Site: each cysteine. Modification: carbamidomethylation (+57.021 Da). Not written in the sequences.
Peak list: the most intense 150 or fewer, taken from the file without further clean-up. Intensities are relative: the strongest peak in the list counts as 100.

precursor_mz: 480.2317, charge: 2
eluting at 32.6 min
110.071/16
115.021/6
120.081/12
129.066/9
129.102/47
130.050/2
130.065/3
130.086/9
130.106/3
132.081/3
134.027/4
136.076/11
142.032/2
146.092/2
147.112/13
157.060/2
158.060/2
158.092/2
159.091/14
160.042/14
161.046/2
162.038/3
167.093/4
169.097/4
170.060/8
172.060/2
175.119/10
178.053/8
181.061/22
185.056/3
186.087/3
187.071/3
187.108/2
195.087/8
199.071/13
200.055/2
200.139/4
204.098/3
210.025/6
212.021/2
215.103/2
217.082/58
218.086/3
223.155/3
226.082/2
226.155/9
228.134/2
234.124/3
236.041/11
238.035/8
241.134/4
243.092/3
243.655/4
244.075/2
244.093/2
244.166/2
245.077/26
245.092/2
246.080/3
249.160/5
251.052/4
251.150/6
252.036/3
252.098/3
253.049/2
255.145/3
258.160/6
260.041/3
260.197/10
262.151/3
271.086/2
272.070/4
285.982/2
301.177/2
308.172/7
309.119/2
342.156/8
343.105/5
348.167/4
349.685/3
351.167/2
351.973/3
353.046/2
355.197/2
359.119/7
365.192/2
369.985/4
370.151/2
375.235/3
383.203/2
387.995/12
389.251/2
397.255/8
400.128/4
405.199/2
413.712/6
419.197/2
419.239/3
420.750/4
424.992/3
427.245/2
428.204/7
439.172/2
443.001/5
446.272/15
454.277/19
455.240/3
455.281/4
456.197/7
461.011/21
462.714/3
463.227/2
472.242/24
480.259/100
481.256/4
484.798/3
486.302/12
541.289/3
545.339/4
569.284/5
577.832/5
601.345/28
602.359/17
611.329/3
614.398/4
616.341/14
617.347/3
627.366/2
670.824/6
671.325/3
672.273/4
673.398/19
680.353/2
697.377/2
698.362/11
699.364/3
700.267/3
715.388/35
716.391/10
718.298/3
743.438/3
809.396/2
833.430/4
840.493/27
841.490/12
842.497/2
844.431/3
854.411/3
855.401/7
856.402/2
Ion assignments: 217.082 [a2], 129.102 [y1-H2O], 715.388 [y6], 601.345 [y5], 245.077 [b2], 454.277 [y4], 110.071 [immonium H], 147.112 [y1], 120.081 [immonium F], 698.362 [y6-NH3], 260.197 [y2], 716.391 [y6 isotope], 130.086 [y1-NH3], 342.156 [internal FGH], 397.255 [y3], 456.197 [internal NFGH], 359.119 [b3], 308.172 [internal GHL], 413.712 [y7-H2O^2], 455.281 [y4 isotope], 672.273 [a6], 455.240 [internal FGHL], 218.086 [a2 isotope], 349.685 [y6-NH3^2], 700.267 [b6], 246.080 [b2 isotope], 699.364 [y6-NH3 isotope], 844.431 [y7], 301.177 [y5^2]
Possible peptides: {"DENFGHLK": "firm"}
Modifications: none
Chemical formula: C42H62N12O14
Error: -2.1 ppm
Share of listed intensity explained: 34%
Backbone bonds with an ion: 7 of 7
Precursor neutral mass: 958.449 Da
Order not shown by the fragments: none

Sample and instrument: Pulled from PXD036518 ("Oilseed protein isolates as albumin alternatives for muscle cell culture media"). Sample conditions: organism: Glycine max; material: soybean protein isolate; extract: alkaline extraction, acid precipitation, soluble at pH 7.2, ultrafiltration 3 kDa. Peptides were generated by digestion with trypsin. These are HCD spectra acquired on Orbitrap Exploris 480.